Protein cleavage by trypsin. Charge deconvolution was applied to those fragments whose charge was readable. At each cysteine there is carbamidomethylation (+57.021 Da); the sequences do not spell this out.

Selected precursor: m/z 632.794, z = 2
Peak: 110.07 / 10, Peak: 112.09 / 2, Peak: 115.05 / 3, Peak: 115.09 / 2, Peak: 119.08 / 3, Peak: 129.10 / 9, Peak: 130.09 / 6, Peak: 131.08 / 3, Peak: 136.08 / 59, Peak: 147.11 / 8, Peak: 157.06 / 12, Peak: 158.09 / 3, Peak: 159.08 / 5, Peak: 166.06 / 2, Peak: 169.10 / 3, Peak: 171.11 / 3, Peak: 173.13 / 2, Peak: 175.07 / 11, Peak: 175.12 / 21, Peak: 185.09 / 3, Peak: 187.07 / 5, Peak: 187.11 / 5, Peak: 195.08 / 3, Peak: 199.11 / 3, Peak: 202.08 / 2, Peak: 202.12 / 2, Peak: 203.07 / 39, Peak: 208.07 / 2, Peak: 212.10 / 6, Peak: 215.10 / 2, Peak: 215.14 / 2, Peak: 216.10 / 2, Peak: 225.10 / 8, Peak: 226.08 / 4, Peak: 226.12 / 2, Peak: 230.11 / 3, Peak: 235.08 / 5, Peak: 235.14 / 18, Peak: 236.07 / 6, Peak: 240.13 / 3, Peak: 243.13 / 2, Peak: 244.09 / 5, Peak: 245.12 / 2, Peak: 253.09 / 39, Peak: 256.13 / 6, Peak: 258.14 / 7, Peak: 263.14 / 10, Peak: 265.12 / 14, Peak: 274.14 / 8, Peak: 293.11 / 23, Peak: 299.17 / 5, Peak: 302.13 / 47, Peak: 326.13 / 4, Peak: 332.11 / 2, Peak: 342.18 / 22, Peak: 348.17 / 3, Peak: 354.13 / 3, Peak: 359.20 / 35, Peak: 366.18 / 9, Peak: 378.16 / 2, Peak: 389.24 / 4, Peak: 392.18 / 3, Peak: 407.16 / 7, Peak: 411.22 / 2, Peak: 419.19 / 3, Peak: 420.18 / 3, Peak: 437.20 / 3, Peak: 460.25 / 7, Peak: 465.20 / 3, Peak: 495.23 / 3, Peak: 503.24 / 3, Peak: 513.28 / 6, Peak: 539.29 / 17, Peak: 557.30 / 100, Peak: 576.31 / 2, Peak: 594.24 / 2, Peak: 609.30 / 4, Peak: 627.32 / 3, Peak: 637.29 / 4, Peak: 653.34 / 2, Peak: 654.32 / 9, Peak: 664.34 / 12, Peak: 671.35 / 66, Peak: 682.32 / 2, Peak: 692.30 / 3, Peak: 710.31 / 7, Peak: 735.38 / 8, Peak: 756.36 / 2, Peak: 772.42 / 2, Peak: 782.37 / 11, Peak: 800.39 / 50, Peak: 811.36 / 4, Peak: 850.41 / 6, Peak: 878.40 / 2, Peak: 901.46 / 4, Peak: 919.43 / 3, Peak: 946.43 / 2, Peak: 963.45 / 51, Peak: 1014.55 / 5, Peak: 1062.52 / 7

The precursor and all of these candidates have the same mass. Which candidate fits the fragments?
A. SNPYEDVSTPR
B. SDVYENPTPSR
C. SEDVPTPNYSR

The peptide is SDVYENPTPSR (B). b and y ions matched in the spectrum: 3 for A, 12 for B and 2 for C.

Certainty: almost certain
Interpreted peaks: y1 (175.12); y3 (359.20); y4 (460.25); y5 (557.30); y6 (671.35); y7 (800.39); y8 (963.45); y9 (1062.52); b2 (203.07); b3 (302.13); b4 (465.20); b5 (594.24); y1-NH3 (158.09); y2-NH3 (245.12); y3-NH3 (342.18); y5-H2O (539.29); y6-H2O (653.34); y6-NH3 (654.32); y7-H2O (782.37); y7-NH3(2+) (392.18); y8-NH3 (946.43); a2 (175.07); a3 (274.14); a4 (437.20); int PT-CO (171.11); int PS (185.09); int DV-CO (187.11); int PT (199.11); int NP (212.10); int DV (215.10); int EN-CO (216.10); int EN-H2O (226.08); int VY-CO (235.14); int EN (244.09); int VY (263.14); int YE-CO (265.12); int YE (293.11); int DVY (378.16); int YEN (407.16); imm. R-NH3 (112.09); imm. Y (136.08)